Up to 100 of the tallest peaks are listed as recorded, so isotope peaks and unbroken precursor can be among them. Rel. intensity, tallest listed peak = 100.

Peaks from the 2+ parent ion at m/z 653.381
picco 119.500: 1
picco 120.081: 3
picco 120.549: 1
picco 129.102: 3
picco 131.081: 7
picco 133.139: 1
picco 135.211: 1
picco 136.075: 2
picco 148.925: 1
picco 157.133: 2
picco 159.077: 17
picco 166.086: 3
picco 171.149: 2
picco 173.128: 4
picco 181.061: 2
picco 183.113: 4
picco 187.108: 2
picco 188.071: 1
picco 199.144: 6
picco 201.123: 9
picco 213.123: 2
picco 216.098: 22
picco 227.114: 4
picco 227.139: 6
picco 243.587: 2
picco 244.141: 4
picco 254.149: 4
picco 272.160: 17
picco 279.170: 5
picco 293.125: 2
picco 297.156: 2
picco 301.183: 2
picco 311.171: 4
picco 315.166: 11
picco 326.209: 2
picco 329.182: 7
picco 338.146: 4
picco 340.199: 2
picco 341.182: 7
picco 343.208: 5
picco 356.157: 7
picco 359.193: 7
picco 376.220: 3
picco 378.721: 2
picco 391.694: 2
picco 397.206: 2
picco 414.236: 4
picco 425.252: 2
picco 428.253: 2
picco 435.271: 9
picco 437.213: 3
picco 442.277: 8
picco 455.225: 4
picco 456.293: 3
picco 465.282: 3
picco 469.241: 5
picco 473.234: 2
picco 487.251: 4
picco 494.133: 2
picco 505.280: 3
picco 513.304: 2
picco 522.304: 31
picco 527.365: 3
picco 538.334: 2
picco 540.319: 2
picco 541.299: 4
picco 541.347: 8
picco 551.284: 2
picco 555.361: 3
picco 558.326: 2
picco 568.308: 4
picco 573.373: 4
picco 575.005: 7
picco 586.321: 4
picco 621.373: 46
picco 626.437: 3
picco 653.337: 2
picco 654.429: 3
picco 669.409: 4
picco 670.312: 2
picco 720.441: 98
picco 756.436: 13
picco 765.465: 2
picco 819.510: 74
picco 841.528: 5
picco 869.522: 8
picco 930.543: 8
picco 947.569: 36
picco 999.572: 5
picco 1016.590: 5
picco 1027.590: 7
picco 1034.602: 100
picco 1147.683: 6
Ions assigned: 166.086 = y1 +F | 279.170 = y2 +I | 435.271 = y3 +R | 522.304 = y4 +S | 621.373 = y5 +V | 720.441 = y6 +V | 819.510 = y7 +V | 947.569 = y8 +Q | 1034.602 = y9 +S | 1147.683 = y10 +I | 159.077 = b2 +SA | 272.160 = b3 +I | 359.193 = b4 +S | 487.251 = b5 +Q | 586.321 = b6 +V | 1027.590 = b10 | 505.280 = y4-NH3 | 930.543 = y8-NH3 | 465.282 = y8-H2O 2+ | 1016.590 = y9-H2O | 254.149 = b3-H2O | 341.182 = b4-H2O | 469.241 = b5-H2O | 568.308 = b6-H2O | 131.081 = a2 | 558.326 = a6 | 171.149 = internal-VV-CO | 173.128 = internal-IS-CO | 183.113 = internal-IS-H2O | 187.108 = internal-VS | 199.144 = internal-VV | 201.123 = internal-IS | 216.098 = internal-SQ | 244.141 = internal-SR | 297.156 = internal-SQV-H2O | 311.171 = internal-ISQ-H2O | 315.166 = internal-SQV | 329.182 = internal-ISQ | 343.208 = internal-VSR | 414.236 = internal-SQVV | 428.253 = internal-ISQV | 442.277 = internal-VVSR | 456.293 = internal-VSRI | 120.081 = F immonium
Leading candidate: SAISQVVVSRIF (almost certain)
Calculated monoisotopic mass: 1304.7452 Da | Bonds covered: 10 of 11 | Protein match: Sidoreflexin (sfxn-1.5, Q22161) | Protein's organism: Caenorhabditis elegans | Observed mass: 1304.747 Da | Cleavage: one end was not made by the enzyme | Stretches of unproven order: S1-A2

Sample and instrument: Origin (species): Caenorhabditis elegans. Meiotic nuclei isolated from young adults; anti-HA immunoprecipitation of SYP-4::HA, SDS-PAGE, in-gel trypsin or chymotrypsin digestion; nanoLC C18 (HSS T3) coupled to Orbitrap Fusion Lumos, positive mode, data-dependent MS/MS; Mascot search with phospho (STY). Recorded for this sample: strain: syp-4::ha(ie29); gfp::cosa-1(meIs8); genotype: HA-tagged SYP-4, GFP-tagged COSA-1; material: meiotic nuclei from germline; time: young adult (48 hours after L1); medium: peptone-enriched nematode growth medium with E. coli OP50; treatment: bait: anti-HA antibody (SYP-4::HA); extract: anti-HA immunoprecipitation, in-gel digestion. Peptides were produced with chymotrypsin as the protease.